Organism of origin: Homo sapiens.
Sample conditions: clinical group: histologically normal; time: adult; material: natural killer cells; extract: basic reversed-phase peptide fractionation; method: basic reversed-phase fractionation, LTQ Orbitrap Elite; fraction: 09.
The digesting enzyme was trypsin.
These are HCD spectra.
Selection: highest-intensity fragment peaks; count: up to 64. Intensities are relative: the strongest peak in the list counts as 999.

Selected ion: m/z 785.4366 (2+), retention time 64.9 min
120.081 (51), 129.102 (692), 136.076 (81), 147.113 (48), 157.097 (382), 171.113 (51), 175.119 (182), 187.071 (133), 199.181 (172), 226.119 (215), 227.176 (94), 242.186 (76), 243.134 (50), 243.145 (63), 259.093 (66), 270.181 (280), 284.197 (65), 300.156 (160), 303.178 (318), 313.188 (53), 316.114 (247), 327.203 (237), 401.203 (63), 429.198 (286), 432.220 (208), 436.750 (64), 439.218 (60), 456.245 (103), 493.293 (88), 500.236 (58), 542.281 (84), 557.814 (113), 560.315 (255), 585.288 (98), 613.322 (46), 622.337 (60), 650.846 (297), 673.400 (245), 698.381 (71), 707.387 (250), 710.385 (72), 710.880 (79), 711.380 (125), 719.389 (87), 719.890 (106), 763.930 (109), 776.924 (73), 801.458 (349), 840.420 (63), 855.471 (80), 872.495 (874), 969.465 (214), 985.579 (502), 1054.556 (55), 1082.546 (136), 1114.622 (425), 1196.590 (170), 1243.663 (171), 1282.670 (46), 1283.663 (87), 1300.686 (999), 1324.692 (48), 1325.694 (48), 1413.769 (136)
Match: (carb)-LIGEELAQLKEQR 99%
Error: +4.1 ppm
Backbone bonds with an ion: 12 of 12
From protein: Ataxin-3 (ATXN3, P54252)
Protein positions: 191-203
Protein's organism: Homo sapiens
Residues whose order the peaks leave open: none
Identified fragments: 129.102 a1, 157.097 b1, 171.113 internal IG, 175.119 y1, 187.071 internal GE, 242.186 a2, 243.134 internal EL, 259.093 internal EE, 270.181 b2, 300.156 internal IGE, 303.178 y2, 313.188 internal LAQ, 316.114 internal GEE, 327.203 b3, 429.198 internal IGEE, 432.220 y3, 436.750 y7++, 456.245 b4, 493.293 y8++, 557.814 y9++, 560.315 y4, 585.288 b5, 622.337 y10++, 650.846 y11++, 673.400 y5, 707.387 y12++, 776.924 precursor-NH3++, 801.458 y6, 855.471 y7-NH3, 872.495 y7, 985.579 y8, 1114.622 y9, 1243.663 y10, 1282.670 y11-H2O, 1283.663 y11-NH3, 1300.686 y11, 1413.769 y12